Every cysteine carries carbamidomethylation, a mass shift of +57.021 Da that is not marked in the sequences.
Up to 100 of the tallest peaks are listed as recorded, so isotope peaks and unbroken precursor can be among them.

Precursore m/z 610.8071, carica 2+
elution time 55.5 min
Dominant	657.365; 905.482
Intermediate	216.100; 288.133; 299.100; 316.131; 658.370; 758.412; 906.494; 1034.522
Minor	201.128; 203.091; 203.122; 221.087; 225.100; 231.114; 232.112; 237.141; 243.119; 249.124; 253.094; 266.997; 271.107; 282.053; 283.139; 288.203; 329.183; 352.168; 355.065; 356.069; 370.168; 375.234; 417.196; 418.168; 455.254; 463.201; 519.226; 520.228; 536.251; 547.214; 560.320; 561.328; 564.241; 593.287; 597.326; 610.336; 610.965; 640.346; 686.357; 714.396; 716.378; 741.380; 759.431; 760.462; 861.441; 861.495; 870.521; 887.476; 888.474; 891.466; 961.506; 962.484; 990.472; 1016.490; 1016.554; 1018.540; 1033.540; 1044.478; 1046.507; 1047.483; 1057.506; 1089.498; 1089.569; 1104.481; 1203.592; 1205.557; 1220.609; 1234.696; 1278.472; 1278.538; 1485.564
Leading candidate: WEFTPGQSLR
Probability: 99%
Modifications: none | Monoisotopic mass: 1219.5986 Da | Precursor error: +0.9 ppm | Intensity explained: 68% | Backbone bonds with an ion: 8 of 9 | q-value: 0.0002 | Order taken from the database: G6-Q7
Peak assignments:
int(FT-H2O)	231.114
int(FT)	249.124
int(PGQ)	283.139
a(2)+	288.133
y(2)+	288.203
b(2)+	316.131
y(6)++	329.183
y(3)+	375.234
b(3)+	463.201
a(4)+	536.251
y(5)+	560.320
y(5)+ iso1	561.328
b(4)+	564.241
y(6)-NH3+	640.346
y(6)+	657.365
y(6)+ iso1	658.370
y(7)-NH3+	741.380
y(7)+	758.412
y(8)-H2O+	887.476
y(8)-H2O+ iso1	888.474
y(8)+	905.482
y(8)+ iso1	906.494
y(9)+	1034.522
b(9)+	1046.507
prec+	1220.609

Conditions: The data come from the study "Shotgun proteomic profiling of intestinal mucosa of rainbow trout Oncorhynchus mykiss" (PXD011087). Sample source (organism): Oncorhynchus mykiss. The sample: material: posterior intestinal mucosa; treatment: Yersinia ruckeri biotype 2 (A7959-11) bath exposure; time: 3 days post exposure; extract: FASP tryptic digest. Cleavage enzyme: trypsin. The mass spectrometer used for acquisition was TripleTOF 5600.